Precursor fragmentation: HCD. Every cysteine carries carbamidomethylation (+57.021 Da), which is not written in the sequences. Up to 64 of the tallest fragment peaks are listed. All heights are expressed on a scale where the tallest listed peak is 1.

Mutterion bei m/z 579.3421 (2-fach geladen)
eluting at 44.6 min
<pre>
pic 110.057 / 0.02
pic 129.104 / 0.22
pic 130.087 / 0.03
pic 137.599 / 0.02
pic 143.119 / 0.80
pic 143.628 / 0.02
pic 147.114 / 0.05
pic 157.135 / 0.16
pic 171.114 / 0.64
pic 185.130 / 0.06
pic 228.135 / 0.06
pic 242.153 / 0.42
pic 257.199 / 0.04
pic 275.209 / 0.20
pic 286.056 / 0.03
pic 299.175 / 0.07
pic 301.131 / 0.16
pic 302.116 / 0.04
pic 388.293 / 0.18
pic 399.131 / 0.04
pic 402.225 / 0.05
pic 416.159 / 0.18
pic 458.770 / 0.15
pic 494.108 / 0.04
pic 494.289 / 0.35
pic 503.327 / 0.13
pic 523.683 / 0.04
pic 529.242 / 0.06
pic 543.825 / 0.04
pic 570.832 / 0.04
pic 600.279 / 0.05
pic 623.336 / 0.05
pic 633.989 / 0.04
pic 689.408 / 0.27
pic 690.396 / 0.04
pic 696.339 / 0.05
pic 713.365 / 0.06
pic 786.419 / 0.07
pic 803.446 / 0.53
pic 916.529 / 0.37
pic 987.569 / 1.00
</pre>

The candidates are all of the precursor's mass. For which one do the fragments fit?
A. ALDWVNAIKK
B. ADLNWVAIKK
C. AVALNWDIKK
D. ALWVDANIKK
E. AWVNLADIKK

AVALNWDIKK, labeled C. b and y ions that find a matching peak: 5 for A, 5 for B, 14 for C, 5 for D and 5 for E.

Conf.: almost certain
Peak labels: 129.104 -> y1-18; 130.087 -> y1-17; 143.119 -> a2; 147.114 -> y1; 157.135 -> internal-AL-28; 171.114 -> b2; 185.130 -> internal-AL; 228.135 -> internal-LN; 242.153 -> b3; 257.199 -> y2-18; 275.209 -> y2; 299.175 -> internal-ALN; 301.131 -> internal-NW; 302.116 -> internal-WD; 388.293 -> y3; 402.225 -> y6^2; 416.159 -> internal-NWD; 458.770 -> y7^2; 494.289 -> y8^2; 503.327 -> y4; 529.242 -> internal-LNWD; 543.825 -> y9^2; 570.832 -> p-17^2; 689.408 -> y5; 786.419 -> y6-17; 803.446 -> y6; 916.529 -> y7; 987.569 -> y8